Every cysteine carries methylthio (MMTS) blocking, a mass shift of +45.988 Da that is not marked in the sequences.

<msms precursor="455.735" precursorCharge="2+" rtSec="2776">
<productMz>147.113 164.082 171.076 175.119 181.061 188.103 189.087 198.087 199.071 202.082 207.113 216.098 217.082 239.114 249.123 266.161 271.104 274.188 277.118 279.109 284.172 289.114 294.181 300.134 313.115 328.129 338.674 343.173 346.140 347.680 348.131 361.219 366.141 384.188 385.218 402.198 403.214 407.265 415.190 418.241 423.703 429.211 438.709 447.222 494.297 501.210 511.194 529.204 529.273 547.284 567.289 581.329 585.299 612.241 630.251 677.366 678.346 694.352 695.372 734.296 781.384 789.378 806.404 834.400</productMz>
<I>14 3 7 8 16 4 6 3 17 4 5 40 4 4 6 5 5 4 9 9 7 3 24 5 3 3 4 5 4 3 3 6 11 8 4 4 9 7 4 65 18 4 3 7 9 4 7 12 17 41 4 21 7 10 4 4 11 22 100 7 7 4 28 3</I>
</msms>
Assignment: SQNSSLFK [0.99]
Molecular formula: C39H63N11O14 | Protein's organism: Mus musculus
Assignments:
y1: 147.113
a2: 188.103
b2-H2O: 198.087
b2-NH3: 199.071
int(NS): 202.082
b2: 216.098
int(NSS-H2O): 271.104
int(NSS): 289.114
y2: 294.181
b3-NH3: 313.115
int(NSSL): 402.198
y7-H2O²⁺: 403.214
y3: 407.265
parent-NH3²⁺: 447.222
y4: 494.297
y5: 581.329
y6-H2O: 677.366
y6-NH3: 678.346
y6: 695.372
y7-NH3: 806.404
Looks chimeric with: ESFEGSVR/2 at m/z 455.72, with y1 175.119, b2 217.082, y2 274.188, y3 361.219, y4 418.241, y5 547.284, y6 694.352, y7 781.384

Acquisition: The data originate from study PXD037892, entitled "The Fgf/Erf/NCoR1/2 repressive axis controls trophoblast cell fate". The sample material stems from Mus musculus. Sample conditions: strain: TSGFP trophoblast stem cell line; material: trophoblast stem cells; genotype: Tbl1x-3xFlag overexpression; treatment: PD0325901; dose: 3 µM; extract: anti-FLAG co-immunoprecipitation of nuclear extract, on-bead digest; method: Orbitrap Fusion Lumos. Digested with trypsin. Fragmentation = HCD.